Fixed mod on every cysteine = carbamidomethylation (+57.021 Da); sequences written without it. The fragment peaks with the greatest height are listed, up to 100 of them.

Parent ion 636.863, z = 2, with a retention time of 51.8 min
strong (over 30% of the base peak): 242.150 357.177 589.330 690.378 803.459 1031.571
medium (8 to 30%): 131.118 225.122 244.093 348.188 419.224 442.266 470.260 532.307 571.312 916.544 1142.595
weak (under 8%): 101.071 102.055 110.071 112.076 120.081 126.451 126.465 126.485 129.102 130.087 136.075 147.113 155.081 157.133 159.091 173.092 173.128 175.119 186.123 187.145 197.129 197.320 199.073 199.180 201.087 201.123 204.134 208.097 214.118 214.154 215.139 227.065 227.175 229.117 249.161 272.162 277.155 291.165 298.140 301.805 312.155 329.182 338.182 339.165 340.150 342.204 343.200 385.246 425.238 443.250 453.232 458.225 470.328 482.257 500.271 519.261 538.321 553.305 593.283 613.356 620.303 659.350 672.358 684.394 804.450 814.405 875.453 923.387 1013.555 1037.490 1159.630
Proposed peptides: {"GLADLITKADAGK": "60%", "GLDALITKADAGK": "15%"}
These differ by one swap of neighbours.
Measured neutral mass: 1271.711 Da
Peak identities under the best match: 147.113 is y1 | 204.134 is y2 | 589.330 is y6 | 690.378 is y7 | 803.459 is y8 | 916.544 is y9 | 1031.571 is y10 | 242.150 is b3 | 357.177 is b4 | 470.260 is b5 | 684.394 is b7 | 442.266 is b9²⁺ | 129.102 is y1-H2O | 130.087 is y1-NH3 | 186.123 is y2-H2O | 1013.555 is y10-H2O | 339.165 is b4-H2O | 214.154 is a3 | 329.182 is a4 | 187.145 is internal IT-CO | 197.129 is internal IT-H2O | 199.180 is internal LI-CO | 201.123 is internal DL-CO | 215.139 is internal IT | 227.175 is internal LI | 229.117 is internal DL | 244.093 is internal DAG | 342.204 is internal DLI | 443.250 is internal DLIT

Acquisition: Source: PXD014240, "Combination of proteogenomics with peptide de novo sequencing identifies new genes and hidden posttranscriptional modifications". Source organism: Sordaria macrospora. Sample details: strain: R19027 (wild type); genotype: wild type; genome: PRJNA391581; material: mycelium; time: 7 days; medium: BMM liquid medium; method: trypsin digestion, pH 8. The proteins were cleaved with trypsin.